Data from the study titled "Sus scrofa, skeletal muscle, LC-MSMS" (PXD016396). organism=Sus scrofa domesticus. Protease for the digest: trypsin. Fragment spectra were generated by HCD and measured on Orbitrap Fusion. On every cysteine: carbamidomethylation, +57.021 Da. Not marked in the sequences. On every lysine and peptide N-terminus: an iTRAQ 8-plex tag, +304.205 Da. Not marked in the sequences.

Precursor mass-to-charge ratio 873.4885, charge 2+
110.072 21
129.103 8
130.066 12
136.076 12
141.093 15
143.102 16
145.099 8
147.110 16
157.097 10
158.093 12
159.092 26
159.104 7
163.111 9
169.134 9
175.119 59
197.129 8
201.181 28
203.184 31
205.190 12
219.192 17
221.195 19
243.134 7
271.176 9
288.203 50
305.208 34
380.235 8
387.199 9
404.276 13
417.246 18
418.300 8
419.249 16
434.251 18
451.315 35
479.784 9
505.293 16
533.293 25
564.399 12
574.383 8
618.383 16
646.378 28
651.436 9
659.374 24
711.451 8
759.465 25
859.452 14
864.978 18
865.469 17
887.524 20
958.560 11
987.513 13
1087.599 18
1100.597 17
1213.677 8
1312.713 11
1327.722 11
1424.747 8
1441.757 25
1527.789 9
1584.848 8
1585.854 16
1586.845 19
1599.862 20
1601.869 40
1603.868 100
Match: NNLLQAELEELR
Est. probability: 99%
Runners-up: n/a
Molecular formula: C68[13C]7H128N21[15N]O25 | Calculated mass: 1744.9626 Da | Error: -0.1 ppm | Explained intensity: 38% | Cleavages seen: 10 of 11 | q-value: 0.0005 | Measured neutral mass: 1744.962 Da | Order taken from the database: L8-E9
Annotated peaks: 175.119 y_1; 288.203 y_2; 417.246 y_3; 659.374 y_5; 859.452 y_7; 987.513 y_8; 1100.597 y_9; 1213.677 y_10; 1327.722 y_11; 419.249 b_1; 533.293 b_2; 646.378 b_3; 759.465 b_4; 887.524 b_5; 958.560 b_6; 1087.599 b_7; 158.093 y_1-NH3; 271.176 y_2-NH3; 1312.713 b_9-NH3; 1441.757 b_10-NH3; 618.383 a_3; 864.978 prec-NH3^2